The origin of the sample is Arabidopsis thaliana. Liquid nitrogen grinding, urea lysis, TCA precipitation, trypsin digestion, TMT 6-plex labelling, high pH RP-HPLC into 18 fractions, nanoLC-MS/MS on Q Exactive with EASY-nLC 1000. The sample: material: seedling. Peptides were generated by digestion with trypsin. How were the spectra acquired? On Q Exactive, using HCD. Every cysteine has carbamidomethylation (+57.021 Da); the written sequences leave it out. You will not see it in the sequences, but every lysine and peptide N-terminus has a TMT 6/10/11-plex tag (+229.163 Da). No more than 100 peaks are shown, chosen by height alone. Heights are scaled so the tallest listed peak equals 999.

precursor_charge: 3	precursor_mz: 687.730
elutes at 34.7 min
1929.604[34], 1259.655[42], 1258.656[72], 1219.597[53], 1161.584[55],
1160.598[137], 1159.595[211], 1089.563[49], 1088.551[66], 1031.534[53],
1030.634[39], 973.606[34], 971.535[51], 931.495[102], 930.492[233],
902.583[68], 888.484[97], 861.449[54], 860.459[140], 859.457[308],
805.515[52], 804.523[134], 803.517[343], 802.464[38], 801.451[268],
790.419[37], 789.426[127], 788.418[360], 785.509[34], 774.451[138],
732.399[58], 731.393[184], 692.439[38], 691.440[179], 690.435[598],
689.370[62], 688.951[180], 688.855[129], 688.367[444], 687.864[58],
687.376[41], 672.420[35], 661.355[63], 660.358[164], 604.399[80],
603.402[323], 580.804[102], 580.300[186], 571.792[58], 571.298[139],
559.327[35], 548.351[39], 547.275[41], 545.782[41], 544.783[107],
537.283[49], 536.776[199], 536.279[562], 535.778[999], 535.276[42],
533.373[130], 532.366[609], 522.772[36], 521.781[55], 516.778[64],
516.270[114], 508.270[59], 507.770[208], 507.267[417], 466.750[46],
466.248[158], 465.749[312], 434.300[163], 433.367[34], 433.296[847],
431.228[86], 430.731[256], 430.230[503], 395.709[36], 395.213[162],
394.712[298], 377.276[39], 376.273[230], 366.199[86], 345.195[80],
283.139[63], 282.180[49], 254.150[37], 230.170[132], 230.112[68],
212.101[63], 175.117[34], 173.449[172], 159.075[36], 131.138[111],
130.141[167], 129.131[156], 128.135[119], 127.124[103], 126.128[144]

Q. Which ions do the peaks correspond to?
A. 376.273 (y1), 433.296 (y2), 532.366 (y3), 603.402 (y4), 690.435 (y5), 803.517 (y6), 902.583 (y7), 1030.634 (y9), 345.195 (b1), 547.275 (b3), 660.358 (b4), 731.393 (b5), 788.418 (b6), 859.457 (b7), 930.492 (b8), 1031.534 (b9), 1088.551 (b10), 1159.595 (b11), 1258.656 (b12), 672.420 (y5-H2O), 785.509 (y6-H2O), 159.075 (int TG), 212.101 (int ATG-H2O), 230.112 (int ATG), 230.170 (tag ion), 126.128 (reporter ion), 127.124 (reporter ion), 128.135 (reporter ion), 129.131 (reporter ion), 130.141 (reporter ion), 131.138 (reporter ion), 377.276 (y1 13C), 434.300 (y2 13C), 533.373 (y3 13C), 661.355 (b4 13C), 691.440 (y5 13C), 692.439 (y5 13C2), 732.399 (b5 13C), 789.426 (b6 13C), 804.523 (y6 13C), 860.459 (b7 13C), 931.495 (b8 13C), 1089.563 (b10 13C), 1160.598 (b11 13C), 1259.655 (b12 13C)

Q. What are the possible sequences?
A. N(+0.98)AMLAGAATGAVLSAVGK (99%)

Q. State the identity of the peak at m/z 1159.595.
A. For m/z 1159.595, the assignment is b11: the first 11 residues (NAMLAGAATGA), charge 1+.